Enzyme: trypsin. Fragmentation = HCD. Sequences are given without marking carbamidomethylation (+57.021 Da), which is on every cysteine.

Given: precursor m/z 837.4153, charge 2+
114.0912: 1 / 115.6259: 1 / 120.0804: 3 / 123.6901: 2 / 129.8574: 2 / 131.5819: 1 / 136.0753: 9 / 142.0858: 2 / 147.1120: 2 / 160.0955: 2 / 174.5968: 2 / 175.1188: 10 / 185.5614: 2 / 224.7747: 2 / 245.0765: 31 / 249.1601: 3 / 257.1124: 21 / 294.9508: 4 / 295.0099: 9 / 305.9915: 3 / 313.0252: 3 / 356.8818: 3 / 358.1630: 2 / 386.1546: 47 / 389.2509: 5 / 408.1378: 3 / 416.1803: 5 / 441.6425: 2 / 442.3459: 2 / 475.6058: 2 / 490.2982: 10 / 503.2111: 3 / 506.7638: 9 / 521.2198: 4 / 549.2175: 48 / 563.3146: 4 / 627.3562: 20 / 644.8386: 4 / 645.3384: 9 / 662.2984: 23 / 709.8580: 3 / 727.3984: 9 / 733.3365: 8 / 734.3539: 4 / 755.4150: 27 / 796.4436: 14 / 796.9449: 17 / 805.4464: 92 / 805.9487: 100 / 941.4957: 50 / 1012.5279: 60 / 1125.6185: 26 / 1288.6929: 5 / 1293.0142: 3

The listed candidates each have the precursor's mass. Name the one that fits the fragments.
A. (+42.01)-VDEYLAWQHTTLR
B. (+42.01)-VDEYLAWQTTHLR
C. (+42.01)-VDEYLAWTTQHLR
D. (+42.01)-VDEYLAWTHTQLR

A; (+42.01)-VDEYLAWQHTTLR. The counts of b and y ions that match are 18 for A, 16 for B, 15 for C and 15 for D.

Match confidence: 0.99
Interpreted peaks:
* 114.0912 = a1
* 136.0753 = imm(Y)
* 142.0858 = b1
* 175.1188 = y1
* 245.0765 = DE internal
* 257.1124 = b2
* 358.1630 = a3
* 386.1546 = b3
* 389.2509 = y3
* 408.1378 = DEY internal
* 490.2982 = y4
* 506.7638 = y8^2
* 521.2198 = a4
* 549.2175 = b4
* 563.3146 = y9^2
* 627.3562 = y5
* 644.8386 = y10^2
* 662.2984 = b5
* 733.3365 = b6
* 755.4150 = y6
* 941.4957 = y7
* 1012.5279 = y8
* 1125.6185 = y9
* 1288.6929 = y10